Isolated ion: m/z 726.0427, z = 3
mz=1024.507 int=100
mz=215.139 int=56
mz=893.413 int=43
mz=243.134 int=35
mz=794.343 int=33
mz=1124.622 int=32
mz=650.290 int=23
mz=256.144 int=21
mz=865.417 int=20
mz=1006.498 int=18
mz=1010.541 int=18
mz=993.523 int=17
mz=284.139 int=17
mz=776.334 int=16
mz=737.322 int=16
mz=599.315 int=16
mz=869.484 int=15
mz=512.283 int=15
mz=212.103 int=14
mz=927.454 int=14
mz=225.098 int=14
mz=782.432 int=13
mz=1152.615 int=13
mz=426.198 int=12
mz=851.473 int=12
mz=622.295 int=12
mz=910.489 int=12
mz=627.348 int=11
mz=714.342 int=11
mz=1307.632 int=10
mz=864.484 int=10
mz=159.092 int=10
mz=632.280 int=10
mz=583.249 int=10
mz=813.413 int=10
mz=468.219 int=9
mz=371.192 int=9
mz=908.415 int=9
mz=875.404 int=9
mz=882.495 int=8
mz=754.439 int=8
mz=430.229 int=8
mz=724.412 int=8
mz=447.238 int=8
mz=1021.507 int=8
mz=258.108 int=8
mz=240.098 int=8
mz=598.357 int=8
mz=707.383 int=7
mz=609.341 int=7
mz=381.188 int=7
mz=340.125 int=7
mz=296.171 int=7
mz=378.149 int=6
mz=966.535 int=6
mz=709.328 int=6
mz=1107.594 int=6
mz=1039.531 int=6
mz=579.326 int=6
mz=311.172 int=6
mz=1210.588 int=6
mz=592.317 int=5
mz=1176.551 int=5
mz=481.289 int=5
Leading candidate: LEQGKAKNPWPNVDSHSGVL
Reliability: 0.99
Alternatives: none
Elemental formula: C96H150N28O30; Calculated monoisotopic mass: 2175.1073 Da; Precursor mass error: -0.5 ppm; Intensity explained: 60%; Bonds covered: 11 of 19; Organism: Caenorhabditis elegans; Precursor neutral mass: 2175.106 Da
Peak labels:
159.092	Imm-W
212.103	int NP
215.139	a2
225.098	int SH
240.098	int EQ-H2O
243.134	b2
256.144	int PW-CO
258.108	int EQ
284.139	int PW
311.172	int PNV
340.125	int DSH
371.192	b3
381.188	int HSGV
426.198	int PNVD
512.283	y5
599.315	y6
609.341	b6-H2O
627.348	b6
650.290	int PNVDSH
709.328	int PWPNVD
714.342	y7
813.413	y8
851.473	b8-H2O
869.484	b8
927.454	y9
966.535	b9
1006.498	y10-H2O
1024.507	y10
1124.622	a10
1152.615	b10
1210.588	y11
1307.632	y12

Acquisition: The origin of the sample is Caenorhabditis elegans. The sample: strain: syp-4::ha(ie29); gfp::cosa-1(meIs8); genotype: HA-tagged SYP-4, GFP-tagged COSA-1; material: meiotic nuclei from germline; time: young adult (48 hours after L1); medium: peptone-enriched nematode growth medium with E. coli OP50; treatment: bait: anti-HA antibody (SYP-4::HA); extract: anti-HA immunoprecipitation, in-gel digestion. Cleaved with chymotrypsin.